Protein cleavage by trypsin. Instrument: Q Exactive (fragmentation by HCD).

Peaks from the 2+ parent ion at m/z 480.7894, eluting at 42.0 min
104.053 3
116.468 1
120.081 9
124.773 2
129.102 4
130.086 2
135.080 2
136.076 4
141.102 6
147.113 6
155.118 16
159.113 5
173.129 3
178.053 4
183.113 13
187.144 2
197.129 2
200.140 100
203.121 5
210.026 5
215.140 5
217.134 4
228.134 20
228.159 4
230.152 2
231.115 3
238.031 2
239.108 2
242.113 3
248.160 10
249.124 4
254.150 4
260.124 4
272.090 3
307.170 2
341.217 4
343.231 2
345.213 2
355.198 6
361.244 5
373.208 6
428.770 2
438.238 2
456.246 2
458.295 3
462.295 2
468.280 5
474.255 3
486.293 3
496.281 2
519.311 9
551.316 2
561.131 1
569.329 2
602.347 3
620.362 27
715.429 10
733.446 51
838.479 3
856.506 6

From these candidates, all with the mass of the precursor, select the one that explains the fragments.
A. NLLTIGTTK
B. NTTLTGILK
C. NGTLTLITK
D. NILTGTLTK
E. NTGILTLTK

Option D. b and y ions matched: 7 for A, 1 for B, 3 for C, 9 for D and 4 for E.

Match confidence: very strong, 99%
Peak labels:
ion	m/z
y1	147.113
y2	248.160
y3	361.244
y4	462.295
y5	519.311
y6	620.362
y7	733.446
b2	228.134
b3	341.217
y1-18	129.102
y1-17	130.086
y2-18	230.152
y3-18	343.231
y6-18	602.347
y7-18	715.429
a2	200.140
internal LT-28	187.144
internal LT-18	197.129
internal LT	215.140
internal TGT-18	242.113
internal TGT	260.124
internal LTGT	373.208